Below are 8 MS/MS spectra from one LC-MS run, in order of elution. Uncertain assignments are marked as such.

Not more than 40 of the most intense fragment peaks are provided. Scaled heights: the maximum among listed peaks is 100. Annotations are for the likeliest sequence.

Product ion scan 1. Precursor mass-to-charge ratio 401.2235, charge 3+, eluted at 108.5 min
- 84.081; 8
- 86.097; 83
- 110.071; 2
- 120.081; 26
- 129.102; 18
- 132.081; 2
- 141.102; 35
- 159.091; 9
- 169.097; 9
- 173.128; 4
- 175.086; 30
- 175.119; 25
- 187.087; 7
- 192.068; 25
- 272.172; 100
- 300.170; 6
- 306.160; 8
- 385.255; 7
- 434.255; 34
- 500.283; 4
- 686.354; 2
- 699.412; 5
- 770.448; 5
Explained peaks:
ion	m/z
y1 +R	175.119
y3 +PL	385.255
y6 +EGK	699.412
y7 +A	770.448
y8++ +P	434.255
a2	306.160
internal PA-CO	141.102
internal PA	169.097
imm(K-NH3)	84.081
imm(L/I)	86.097
imm(F)	120.081
imm(W)	159.091
Proposed peptide: FWPAEGKPLR via the M+1 peak (confidence 0.95)
Protein match: DUF306 domain-containing protein (PP_1647, Q88MC6) | Residues: 128-137 | Order not shown by the fragments: F1-W2, E5-K7, P8-L9

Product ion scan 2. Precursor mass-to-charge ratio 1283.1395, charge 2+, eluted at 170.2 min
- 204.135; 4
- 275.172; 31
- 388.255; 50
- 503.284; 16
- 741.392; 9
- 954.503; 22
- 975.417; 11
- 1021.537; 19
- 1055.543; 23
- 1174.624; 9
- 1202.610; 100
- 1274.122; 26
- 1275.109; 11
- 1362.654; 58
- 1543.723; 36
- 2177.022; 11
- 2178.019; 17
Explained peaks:
ion	m/z
y2 +GK	204.135
y3 +A	275.172
y4 +L	388.255
y5 +D	503.284
y9	1021.537
y12 +PED	1362.654
b7	741.392
b9 +NV	954.503
b10 +T	1055.543
b11 +F	1202.610
b14 +PED	1543.723
b19	2177.022
a11	1174.624
precursor-NH3++	1274.122
b19 13C	2178.019
Proposed peptide: AGEERVVNVTFPEDYQNLDLAGK via the M+1 peak (confidence 0.90)
Protein match: Trigger factor (tig, Q88KJ1) | Residues: 207-229 | Order not shown by the fragments: A1-V7, N8-V9, P12-D14, Y15-L18, G22-K23

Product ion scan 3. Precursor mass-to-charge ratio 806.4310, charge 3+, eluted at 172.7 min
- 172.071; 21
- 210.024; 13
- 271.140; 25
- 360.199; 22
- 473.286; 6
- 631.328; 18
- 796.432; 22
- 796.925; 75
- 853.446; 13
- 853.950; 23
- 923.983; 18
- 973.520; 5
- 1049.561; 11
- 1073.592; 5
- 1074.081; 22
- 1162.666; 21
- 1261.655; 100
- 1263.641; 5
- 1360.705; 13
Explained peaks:
ion	m/z
y4	473.286
y9	1049.561
y11 +PD	1261.655
y11++	631.328
y12 +V	1360.705
y17++	923.983
y18++ +V	973.520
y20++ +SL	1073.592
b2 +NG	172.071
b3 +V	271.140
Proposed peptide: NGVSLVATSNIVPDGLYKDGLQR via the M+1 peak (confidence 0.90)
Protein match: Cell division protein ZapE (zapE, Q88NA0) | Residues: 154-176 | Order not shown by the fragments: N1-G2, S4-L5, A7-I11, P13-D14, G15-D19, G20-R23

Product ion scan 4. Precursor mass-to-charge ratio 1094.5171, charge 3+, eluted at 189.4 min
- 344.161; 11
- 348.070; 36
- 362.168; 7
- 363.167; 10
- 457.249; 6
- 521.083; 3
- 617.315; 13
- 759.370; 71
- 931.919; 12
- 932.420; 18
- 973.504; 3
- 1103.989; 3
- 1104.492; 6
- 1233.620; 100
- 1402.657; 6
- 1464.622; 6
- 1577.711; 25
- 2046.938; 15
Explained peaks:
ion	m/z
y8	759.370
y10 +TI	973.504
y12 +PY	1233.620
y12++	617.315
b12	1464.622
b13 +L	1577.711
b18	2046.938
internal PYT-H2O	344.161
internal PYT	362.168
Proposed peptide: VNLDYYHLESDDLPDSGIPYTIPTNGSAGR via the M+2 peak (confidence 0.60)

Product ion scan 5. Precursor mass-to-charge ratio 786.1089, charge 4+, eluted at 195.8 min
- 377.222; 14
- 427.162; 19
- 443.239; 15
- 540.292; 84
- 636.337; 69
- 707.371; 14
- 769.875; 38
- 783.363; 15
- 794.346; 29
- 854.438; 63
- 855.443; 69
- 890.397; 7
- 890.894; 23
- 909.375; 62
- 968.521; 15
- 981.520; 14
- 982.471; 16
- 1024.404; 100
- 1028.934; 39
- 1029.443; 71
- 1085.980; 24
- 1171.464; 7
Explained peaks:
ion	m/z
y3 +MVK	377.222
y6 +C[+57.0215]QE	794.346
y7 +D	909.375
y8 +D	1024.404
y9 +F	1171.464
b14-H2O++	769.875
Proposed peptide: QMTTIFGDNIHNIAIEGNFDDC[+57.0215]QEMVK via the M+1 peak (confidence 0.30); alternatively QMTTLFGDNIHNIAIEGNFDDC[+57.0215]QEMVK via the M+1 peak (confidence 0.30)
I/L variants: identical fragment masses.

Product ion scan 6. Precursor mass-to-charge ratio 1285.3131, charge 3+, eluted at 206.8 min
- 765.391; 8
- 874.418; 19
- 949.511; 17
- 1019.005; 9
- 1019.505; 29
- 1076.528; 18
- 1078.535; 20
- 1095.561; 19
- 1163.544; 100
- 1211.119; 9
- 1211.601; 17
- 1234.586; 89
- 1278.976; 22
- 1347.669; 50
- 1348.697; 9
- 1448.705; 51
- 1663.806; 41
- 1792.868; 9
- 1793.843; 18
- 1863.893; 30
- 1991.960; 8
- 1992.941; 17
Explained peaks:
ion	m/z
y6	874.418
y8 +TT	1076.528
y9 +S	1163.544
y10 +A	1234.586
y11 +L	1347.669
y12 +T	1448.705
y14 +SQ	1663.806
y15 +E	1792.868
y16 +A	1863.893
y17 +Q	1991.960
b7	765.391
b9 +AI	949.511
b10 +E	1078.535
precursor-NH3+++	1278.976
Proposed peptide: LSEGLHQAIEAKENLNIQAESQTLASTTFQNYFR via the M+2 peak (confidence 0.65); alternatively LSEGLHQAIEAKEN[+0.9840]LNIQAESQTLASTTFQNYFR via the M+1 peak (confidence 0.10); alternatively LSEGLHQAIEAKENLN[+0.9840]IQAESQTLASTTFQNYFR via the M+1 peak (confidence 0.10)
The 1 Da shift has two readings: isotope or deamidation.
Protein match: Protein translocase subunit SecA (secA, Q88N69) | Residues: 349-382

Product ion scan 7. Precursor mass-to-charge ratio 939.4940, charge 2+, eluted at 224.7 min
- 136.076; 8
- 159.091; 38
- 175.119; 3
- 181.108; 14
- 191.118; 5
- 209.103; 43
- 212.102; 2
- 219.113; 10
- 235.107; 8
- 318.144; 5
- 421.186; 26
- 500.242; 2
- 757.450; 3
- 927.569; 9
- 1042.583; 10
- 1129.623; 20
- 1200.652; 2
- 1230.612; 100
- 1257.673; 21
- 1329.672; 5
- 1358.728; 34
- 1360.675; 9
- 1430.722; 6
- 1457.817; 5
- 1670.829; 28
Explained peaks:
ion	m/z
y1 +R	175.119
y7	757.450
y9 +GL	927.569
y10 +N[+0.9840]	1042.583
y11 +S	1129.623
y12 +A	1200.652
y13 +G	1257.673
y14 +T	1358.728
y15 +V	1457.817
b2 +SF	235.107
b3 +W	421.186
imm(W)	159.091
Proposed peptide: SFWVTGASN[+0.9840]GLGLALVER (confidence 0.98)
Error: +2.7 ppm | Protein match: Short-chain dehydrogenase (PP_0738, Q88PW0) | Residues: 6-23 | Order not shown by the fragments: S1-F2, G10-L11, G12-E17

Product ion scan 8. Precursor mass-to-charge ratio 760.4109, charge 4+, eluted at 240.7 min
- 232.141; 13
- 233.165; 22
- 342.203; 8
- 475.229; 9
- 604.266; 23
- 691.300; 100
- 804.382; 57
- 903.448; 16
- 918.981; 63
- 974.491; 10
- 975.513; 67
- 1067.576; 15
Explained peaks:
ion	m/z
y2 +GR	232.141
y4 +QD	475.229
y5 +E	604.266
y6 +S	691.300
y7 +L	804.382
y8 +V	903.448
y9 +A	974.491
b3 +VLE	342.203
b16++	918.981
b17++ +I	975.513
b19++ +LA	1067.576
Proposed peptide: VLELVWQSHKPLGAYDILAVLSEQDGR via the M+2 peak (confidence 0.90)
Protein match: Ferric uptake regulation protein (fur, Q88RL0) | Residues: 42-68 | Order not shown by the fragments: V1-E3, L4-D16, Q24-D25, G26-R27

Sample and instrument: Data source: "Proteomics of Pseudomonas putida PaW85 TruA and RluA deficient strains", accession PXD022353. Sample origin: Pseudomonas putida KT2440. Recorded for this sample: strain: PaW85 (KT2440 isogenic); material: whole cells; genotype: truA deletion; medium: M9 glucose + casamino acids; time: mid-log phase. For digestion, trypsin was used. Recorded on LTQ Orbitrap XL.